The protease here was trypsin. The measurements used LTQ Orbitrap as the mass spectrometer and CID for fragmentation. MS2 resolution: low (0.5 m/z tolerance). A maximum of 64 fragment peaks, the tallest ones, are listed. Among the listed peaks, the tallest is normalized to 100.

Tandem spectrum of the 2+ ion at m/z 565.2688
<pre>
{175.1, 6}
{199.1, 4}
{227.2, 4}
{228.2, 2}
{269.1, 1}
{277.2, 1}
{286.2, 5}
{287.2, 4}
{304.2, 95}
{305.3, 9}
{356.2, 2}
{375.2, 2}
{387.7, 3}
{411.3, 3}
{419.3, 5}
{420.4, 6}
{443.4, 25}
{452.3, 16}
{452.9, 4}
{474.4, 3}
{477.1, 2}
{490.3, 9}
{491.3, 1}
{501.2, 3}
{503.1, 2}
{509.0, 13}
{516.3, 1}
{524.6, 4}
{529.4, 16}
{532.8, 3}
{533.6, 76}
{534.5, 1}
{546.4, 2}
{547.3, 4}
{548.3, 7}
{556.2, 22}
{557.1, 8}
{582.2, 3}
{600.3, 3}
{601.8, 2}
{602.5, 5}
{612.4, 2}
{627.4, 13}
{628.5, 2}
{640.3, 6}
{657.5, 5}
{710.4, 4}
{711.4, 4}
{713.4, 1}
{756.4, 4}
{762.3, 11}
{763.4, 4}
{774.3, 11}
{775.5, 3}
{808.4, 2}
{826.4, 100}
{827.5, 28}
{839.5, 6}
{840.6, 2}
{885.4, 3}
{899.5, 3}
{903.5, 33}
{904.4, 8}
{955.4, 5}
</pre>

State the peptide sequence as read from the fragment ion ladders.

In neutral form, the 2+ precursor at m/z 565.2688 has a mass of 1128.523 Da.

For the y series, read from the C-terminus and start from water plus a proton (19.018):
y1 175.1: +156.1 = R
y2 304.2: +129.1 = E
y3 419.3: +115.1 = D
y4 490.3: +71.0 = A
y5 627.4: +137.1 = H
y6 774.3: +146.9 = a mass that would fit F, or M(+15.99)
y7 903.5: +129.2 = E
Between the last y ion and the whole peptide (MH+): 226.0 = a gap that could be E + P, or L/I + L/I

In the b series, reading runs from the N-terminus and begins at a proton (1.007):
b2 227.2: +226.2 = a gap that could be E + P, or L/I + L/I
b3 356.2: +129.0 = E
b5 640.3: +284.1 = a gap that could be F + H, or H + M(+15.99), or K/Q + R
b6 711.4: +71.1 = A
b7 826.4: +115.0 = D
b8 955.4: +129.0 = E
(MH+ - H2O) less the final b ion: 156.1 = R

So far the sequence reads [226.2 Da]E[146.9 Da]HADER, with masses in place of the unread parts.

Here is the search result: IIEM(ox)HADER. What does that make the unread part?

II weighs 226.168, for the gap of 226.2.
M(ox) weighs 147.035, for the gap of 146.9.
Its calculated mass is 1128.523 Da, and the precursor gives 1128.523.

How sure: secure, 99%
Peak identities: 175.1 [y1]; 227.2 [b2]; 286.2 [y2-H2O]; 304.2 [y2]; 356.2 [b3]; 387.7 [y6^2+]; 419.3 [y3]; 443.4 [y7-H2O^2+]; 452.3 [y7^2+]; 490.3 [y4]; 491.3 [y4 isotope]; 509.0 [y8^2+]; 556.2 [precursor-H2O^2+]; 627.4 [y5]; 628.5 [y5 isotope]; 640.3 [b5]; 711.4 [b6]; 756.4 [y6-H2O]; 774.3 [y6]; 775.5 [y6 isotope]; 808.4 [b7-H2O]; 826.4 [b7]; 827.5 [b7 isotope]; 885.4 [y7-H2O]; 903.5 [y7]; 904.4 [y7 isotope]; 955.4 [b8]